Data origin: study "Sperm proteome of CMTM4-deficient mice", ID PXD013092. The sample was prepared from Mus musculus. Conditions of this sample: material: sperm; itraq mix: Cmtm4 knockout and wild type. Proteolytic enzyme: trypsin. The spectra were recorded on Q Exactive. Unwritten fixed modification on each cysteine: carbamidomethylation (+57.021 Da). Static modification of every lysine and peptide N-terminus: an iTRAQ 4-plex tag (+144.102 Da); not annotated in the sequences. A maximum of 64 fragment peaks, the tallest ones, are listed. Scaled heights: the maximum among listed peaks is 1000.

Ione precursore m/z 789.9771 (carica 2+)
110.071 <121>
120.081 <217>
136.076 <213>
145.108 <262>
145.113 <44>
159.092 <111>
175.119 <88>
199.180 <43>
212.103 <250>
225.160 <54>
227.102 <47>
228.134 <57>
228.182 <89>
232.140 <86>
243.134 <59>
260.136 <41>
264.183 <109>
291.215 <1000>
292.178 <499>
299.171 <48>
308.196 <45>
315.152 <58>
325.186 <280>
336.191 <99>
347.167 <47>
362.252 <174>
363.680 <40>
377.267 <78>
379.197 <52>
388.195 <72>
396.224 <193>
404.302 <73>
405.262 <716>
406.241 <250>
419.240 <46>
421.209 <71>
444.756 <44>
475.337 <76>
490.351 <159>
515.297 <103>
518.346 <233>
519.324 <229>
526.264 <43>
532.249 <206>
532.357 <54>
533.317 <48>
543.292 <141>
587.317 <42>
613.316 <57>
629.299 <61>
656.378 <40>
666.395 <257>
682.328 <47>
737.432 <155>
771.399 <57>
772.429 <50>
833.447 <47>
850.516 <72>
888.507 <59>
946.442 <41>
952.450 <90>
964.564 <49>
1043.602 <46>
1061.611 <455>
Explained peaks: 291.22 is y1 +K, 406.24 is y2 +D, 519.32 is y3 +I, 666.40 is y4 +F, 737.43 is y5 +A, 850.52 is y6 +L, 964.56 is y7 +N, 1061.61 is y8 +P, 292.18 is b1 +F, 405.26 is b2 +L, 518.35 is b3 +I, 1043.60 is b8-NH3, 264.18 is a1, 377.27 is a2, 490.35 is a3, 212.10 is internal PN, 228.13 is internal NL, 299.17 is internal NLA, 325.19 is internal IPN, 396.22 is internal PNLA, 543.29 is internal PNLAF, 656.38 is internal PNLAFI, 120.08 is imm F, 145.11 is tag ion
Peptide: FLIPNLAFIDK
Chance of being right: 0.99
Mods: only the fixed ones | Monoisotopic mass: 1577.9425 Da | Explained intensity: 67% | Bonds covered: 10 of 10 | Source protein: Protein NipSnap homolog 3B (Nipsnap3b, Q9CQE1) | Species: Mus musculus | Residues whose order the peaks leave open: none